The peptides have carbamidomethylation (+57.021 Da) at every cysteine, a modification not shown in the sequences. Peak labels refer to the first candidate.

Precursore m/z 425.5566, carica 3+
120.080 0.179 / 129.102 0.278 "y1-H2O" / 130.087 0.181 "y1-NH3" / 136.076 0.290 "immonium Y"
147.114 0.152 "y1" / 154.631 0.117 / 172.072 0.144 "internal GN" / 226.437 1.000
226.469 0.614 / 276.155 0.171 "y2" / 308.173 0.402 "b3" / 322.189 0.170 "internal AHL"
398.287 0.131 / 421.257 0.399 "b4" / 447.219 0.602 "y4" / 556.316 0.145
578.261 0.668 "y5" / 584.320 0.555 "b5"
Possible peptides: {"VAHLYIMGNEK": "almost certain, 99%"}
Elemental formula: C57H91N15O16S
Explained intensity: 65%
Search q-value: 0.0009
Protein: Hepatocyte growth factor (HGF, P14210)
Location: 631-641
Species: Homo sapiens
Neutral mass: 1273.648 Da

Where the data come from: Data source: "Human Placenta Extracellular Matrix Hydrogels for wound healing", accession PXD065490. Species of origin: Homo sapiens. Sample conditions: material: decellularized placental extracellular matrix. Proteolysis was carried out with trypsin. MS instrument: Orbitrap Exploris 480.